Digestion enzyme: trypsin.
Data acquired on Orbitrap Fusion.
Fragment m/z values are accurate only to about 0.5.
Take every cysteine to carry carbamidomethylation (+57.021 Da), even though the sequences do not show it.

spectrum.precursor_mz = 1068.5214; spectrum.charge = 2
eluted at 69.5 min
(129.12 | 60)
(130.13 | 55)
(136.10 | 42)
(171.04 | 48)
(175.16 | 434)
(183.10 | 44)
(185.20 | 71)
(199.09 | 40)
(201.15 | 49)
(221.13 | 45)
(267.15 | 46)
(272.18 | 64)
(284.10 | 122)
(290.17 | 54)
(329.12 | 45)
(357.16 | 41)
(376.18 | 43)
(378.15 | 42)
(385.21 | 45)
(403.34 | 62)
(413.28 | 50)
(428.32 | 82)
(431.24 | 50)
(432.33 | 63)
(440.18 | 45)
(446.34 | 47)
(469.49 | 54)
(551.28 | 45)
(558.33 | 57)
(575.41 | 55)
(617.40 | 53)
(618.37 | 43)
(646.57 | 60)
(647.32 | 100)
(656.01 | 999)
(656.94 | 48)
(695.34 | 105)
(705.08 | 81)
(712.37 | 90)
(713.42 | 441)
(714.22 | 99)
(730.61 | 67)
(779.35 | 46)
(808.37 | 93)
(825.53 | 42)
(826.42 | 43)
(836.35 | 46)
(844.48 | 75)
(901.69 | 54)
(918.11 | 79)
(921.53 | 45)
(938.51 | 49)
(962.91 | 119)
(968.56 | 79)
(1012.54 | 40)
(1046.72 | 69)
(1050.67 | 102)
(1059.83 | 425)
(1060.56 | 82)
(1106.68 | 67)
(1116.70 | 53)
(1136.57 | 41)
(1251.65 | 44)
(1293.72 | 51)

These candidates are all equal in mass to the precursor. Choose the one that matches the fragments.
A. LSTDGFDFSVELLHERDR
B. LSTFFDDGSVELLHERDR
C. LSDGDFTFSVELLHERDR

Choose B, LSTFFDDGSVELLHERDR.

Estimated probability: 99%
Fragment assignments: y1 (175.16), y2 (290.17), y3 (446.34), y4 (575.41), y5 (712.37), y6 (825.53), y7 (938.51), y11^2+ (656.01), y12^2+ (713.42), y14^2+ (844.48), y15^2+ (918.11), y16^2+ (968.56), b2 (201.15), b7 (826.42), y2-18 (272.18), y3-18 (428.32), y4-17 (558.33), y5-17 (695.34), y7-17 (921.53), y8-17 (1050.67), b2-18 (183.10), b3-18 (284.10), b4-18 (431.24), y11-18^2+ or y11-17^2+ (647.32), b7-18 or y6-17 (808.37), p-18^2+ (1059.83)